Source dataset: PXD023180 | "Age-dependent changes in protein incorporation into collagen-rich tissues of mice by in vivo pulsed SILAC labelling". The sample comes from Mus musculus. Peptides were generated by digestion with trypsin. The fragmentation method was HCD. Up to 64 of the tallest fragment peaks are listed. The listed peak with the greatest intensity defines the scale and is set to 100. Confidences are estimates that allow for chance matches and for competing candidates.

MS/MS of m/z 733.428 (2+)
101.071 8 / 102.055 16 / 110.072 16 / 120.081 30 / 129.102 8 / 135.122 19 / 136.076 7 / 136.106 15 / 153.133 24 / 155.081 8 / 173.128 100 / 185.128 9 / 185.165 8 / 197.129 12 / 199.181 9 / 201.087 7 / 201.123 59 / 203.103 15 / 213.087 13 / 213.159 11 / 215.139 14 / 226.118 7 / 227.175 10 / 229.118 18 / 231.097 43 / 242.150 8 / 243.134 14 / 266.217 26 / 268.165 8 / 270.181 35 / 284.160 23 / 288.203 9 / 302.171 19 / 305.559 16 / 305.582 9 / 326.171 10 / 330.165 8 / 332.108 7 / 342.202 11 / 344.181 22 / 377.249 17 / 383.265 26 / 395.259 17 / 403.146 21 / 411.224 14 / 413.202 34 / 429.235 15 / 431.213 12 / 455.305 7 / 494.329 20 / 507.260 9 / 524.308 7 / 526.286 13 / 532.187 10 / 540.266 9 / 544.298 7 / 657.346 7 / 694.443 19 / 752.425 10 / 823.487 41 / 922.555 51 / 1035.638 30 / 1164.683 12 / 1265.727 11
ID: SLTELVESIVEIK[Label:13C(6)], 99%
Modifications: a heavy SILAC label on K13
Calculated mass: 1464.8383 Da
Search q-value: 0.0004
From protein: Multimerin-1 (Mmrn1, B2RPV6)
Location: 944-956
Taxon: Mus musculus
Measured neutral mass: 1464.841 Da
Order taken from the database: S1-L2, S8-I9
What each peak is: 102.055 = E immonium; 135.122 = y1-H2O; 136.106 = y1-NH3; 153.133 = y1; 173.128 = a2; 185.165 = internal LV-CO; 197.129 = internal LT-H2O; 201.123 = b2; 203.103 = internal TE-CO; 213.087 = internal TE-H2O; 213.159 = internal LV; 215.139 = internal LT; 229.118 = internal VE; 231.097 = internal TE; 243.134 = internal EL; 266.217 = y2; 284.160 = b3-H2O; 302.171 = b3; 326.171 = internal LTE-H2O; 330.165 = internal ESI; 342.202 = internal ELV; 344.181 = internal LTE; 377.249 = y3-H2O; 395.259 = y3; 413.202 = b4-H2O; 429.235 = internal LVES; 431.213 = b4; 494.329 = y4; 526.286 = b5-H2O; 544.298 = b5; 694.443 = y6; 823.487 = y7; 922.555 = y8; 1035.638 = y9; 1164.683 = y10; 1265.727 = y11